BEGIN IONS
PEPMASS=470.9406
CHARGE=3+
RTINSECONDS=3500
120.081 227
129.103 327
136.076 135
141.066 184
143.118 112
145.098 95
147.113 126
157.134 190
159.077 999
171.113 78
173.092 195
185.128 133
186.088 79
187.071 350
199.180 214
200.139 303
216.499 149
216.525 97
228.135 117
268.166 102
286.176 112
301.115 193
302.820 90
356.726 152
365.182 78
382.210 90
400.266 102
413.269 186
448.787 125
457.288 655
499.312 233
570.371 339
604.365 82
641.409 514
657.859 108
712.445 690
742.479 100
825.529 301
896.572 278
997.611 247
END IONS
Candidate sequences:
- DANLTALAAIGPRK [99%]
Molecular formula: C61H107N19O19 | Mass error: +0.6 ppm | Bond coverage: 11 of 13 | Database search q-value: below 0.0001 | Measured neutral mass: 1409.800 Da | Residues the ladder does not order: D1-A2, P12-R13
Ions assigned:
129.10 → y1-H2O
143.12 → int IG-CO
145.10 → int TA-CO
147.11 → y1
157.13 → int AL-CO
159.08 → a2
171.11 → int IG
173.09 → int TA
185.13 → int AL
186.09 → int AN
187.07 → b2
200.14 → int NL-CO
228.14 → int NL
268.17 → int IGP
286.18 → int LTA
301.12 → b3
356.73 → y7^2
400.27 → y3
413.27 → y8^2
448.79 → y9^2
457.29 → y4
499.31 → y10^2
570.37 → y5
604.37 → y12-NH3^2
641.41 → y6
712.45 → y7
825.53 → y8
896.57 → y9
997.61 → y10

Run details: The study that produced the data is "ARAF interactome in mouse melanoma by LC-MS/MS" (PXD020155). This one is from Mus musculus. Sample conditions: strain: NRAS-mutated mouse melanoma cells; material: cultured melanoma cells; medium: HAM F-12 with 10% fetal bovine serum; extract: anti-ARAF immunoprecipitation, on-bead tryptic digest. Protein digestion was performed with trypsin. The instrument in this experiment was Q Exactive HF-X; ions were fragmented by HCD.